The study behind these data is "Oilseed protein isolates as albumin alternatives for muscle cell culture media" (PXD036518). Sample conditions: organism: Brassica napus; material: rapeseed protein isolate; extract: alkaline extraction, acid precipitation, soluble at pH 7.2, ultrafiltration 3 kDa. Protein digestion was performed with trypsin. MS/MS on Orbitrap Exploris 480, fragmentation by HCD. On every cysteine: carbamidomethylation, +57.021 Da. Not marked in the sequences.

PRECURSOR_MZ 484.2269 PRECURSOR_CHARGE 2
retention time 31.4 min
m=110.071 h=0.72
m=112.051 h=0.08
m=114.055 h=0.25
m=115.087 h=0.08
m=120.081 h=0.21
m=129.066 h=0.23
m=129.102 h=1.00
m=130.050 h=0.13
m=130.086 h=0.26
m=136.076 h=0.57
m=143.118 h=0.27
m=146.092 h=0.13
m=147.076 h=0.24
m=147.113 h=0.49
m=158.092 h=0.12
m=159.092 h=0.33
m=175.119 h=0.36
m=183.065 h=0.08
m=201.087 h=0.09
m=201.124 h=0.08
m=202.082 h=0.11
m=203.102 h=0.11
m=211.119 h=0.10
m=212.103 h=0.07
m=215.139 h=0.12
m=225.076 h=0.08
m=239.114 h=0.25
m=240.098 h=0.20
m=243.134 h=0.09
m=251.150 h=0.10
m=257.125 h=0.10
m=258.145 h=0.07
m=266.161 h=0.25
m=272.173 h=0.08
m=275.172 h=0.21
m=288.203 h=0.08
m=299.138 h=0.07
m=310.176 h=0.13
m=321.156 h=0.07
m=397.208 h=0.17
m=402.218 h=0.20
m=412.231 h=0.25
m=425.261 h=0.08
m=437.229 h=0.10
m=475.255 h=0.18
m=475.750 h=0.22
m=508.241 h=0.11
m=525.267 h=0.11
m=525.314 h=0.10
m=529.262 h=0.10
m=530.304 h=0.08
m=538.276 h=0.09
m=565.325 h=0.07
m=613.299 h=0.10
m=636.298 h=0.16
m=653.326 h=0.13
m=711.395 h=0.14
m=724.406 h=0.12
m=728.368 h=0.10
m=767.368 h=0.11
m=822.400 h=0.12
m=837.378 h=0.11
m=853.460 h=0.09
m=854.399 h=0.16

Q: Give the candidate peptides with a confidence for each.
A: [Acetyl]-ASNQQSYK (prob. 99%)

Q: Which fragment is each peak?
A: {"b1": 114.055, "y1-18": 129.102, "y1-17": 130.086, "Y immonium": 136.076, "y1": 147.113, "b2": 201.087, "y2": 310.176, "y3": 397.208, "y4-17": 508.241, "y4": 525.267, "y5-17": 636.298, "y5": 653.326, "y6": 767.368, "y7-17": 837.378, "y7": 854.399}